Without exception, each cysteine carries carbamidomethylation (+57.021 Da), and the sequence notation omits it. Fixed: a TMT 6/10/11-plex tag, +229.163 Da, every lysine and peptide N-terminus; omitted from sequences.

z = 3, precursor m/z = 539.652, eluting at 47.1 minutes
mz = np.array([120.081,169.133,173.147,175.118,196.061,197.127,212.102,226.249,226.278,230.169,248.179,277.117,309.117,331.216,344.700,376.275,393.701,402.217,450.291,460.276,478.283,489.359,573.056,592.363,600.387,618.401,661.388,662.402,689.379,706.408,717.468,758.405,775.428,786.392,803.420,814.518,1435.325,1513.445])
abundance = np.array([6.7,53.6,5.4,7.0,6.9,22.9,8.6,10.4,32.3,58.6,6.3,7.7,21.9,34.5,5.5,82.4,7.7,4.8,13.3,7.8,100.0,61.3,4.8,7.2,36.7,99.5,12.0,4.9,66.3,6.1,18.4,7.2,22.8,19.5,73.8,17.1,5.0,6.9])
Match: TFPNNPVELK (almost certain)
Modifications: only the fixed ones
Monoisotopic mass: 1615.9339 Da
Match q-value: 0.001
From protein: Dystonin (DST, Q03001)
Organism: Homo sapiens
Order not fixed by the main ion series: P3-N4
Ions assigned: 120.081 is imm. F, 169.133 is int PV-CO, 197.127 is int PV, 212.102 is int PN, 230.169 is cleaved tag, 331.216 is b1, 376.275 is y1, 450.291 is a2, 460.276 is b2-H2O, 478.283 is b2, 489.359 is y2, 600.387 is y3-H2O, 618.401 is y3, 661.388 is a4, 689.379 is b4, 717.468 is y4, 775.428 is a5, 786.392 is b5-NH3, 803.420 is b5, 814.518 is y5

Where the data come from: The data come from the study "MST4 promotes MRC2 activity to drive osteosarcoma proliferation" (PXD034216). The sample derives from Homo sapiens. The study examines how the kinase MST4 drives osteosarcoma cell proliferation. SaOS-2 osteosarcoma cells overexpressing MST4 were compared with empty-vector control cells (three dish replicates each) by TMT-labelled quantitative proteomics, with follow-up PRM validation and siRNA knockdown of candidate proteins. The sample: strain: SaOS-2; material: osteosarcoma cells; tmt mix: MST4 overexpression and empty vector control, three replicates each. The protease used was trypsin. Fragmentation: HCD; instrument: Orbitrap Fusion.